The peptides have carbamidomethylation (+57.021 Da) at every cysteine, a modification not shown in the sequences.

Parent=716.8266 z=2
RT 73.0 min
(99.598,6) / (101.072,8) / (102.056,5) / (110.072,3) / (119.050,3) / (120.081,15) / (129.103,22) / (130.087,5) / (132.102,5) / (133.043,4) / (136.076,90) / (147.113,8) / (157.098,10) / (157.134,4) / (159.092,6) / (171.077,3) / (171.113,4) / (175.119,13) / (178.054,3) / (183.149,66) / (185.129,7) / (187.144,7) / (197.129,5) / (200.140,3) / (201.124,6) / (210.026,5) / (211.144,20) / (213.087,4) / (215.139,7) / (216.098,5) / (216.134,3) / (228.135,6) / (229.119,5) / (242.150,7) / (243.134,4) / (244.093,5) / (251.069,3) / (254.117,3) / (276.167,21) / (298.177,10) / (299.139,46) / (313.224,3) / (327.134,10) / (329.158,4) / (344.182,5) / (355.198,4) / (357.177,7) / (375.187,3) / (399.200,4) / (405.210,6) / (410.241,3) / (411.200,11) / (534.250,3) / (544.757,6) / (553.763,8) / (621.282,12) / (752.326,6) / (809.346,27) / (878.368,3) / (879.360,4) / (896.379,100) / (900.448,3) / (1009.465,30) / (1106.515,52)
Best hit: YYPLSGMSEETR
P(correct): 99%
Modified residues: none; Calculated monoisotopic mass: 1431.6340 Da; Precursor error: +3.2 ppm; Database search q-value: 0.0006; Observed mass: 1431.639 Da
Fragment ions: y1 at 175.119, y2 at 276.167, y3 at 405.210, y4 at 534.250, y5 at 621.282, y6 at 752.326, y7 at 809.346, y8 at 896.379, y9 at 1009.465, y10 at 1106.515, y10 2+ at 553.763, b2 at 327.134, y8-H2O at 878.368, y8-NH3 at 879.360, y10-H2O 2+ at 544.757, a2 at 299.139, int. PL-CO at 183.149, int. LS at 201.124, int. PL at 211.144, int. PLS at 298.177, int. PLSG at 355.198, imm(E) at 102.056, imm(Y) at 136.076

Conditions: Experimental condition: organism: Montipora capitata; material: coral tissue and skeletal matrix. Proteins were cut into peptides with trypsin. The mass spectrometer used was Q Exactive, with HCD as the fragmentation method.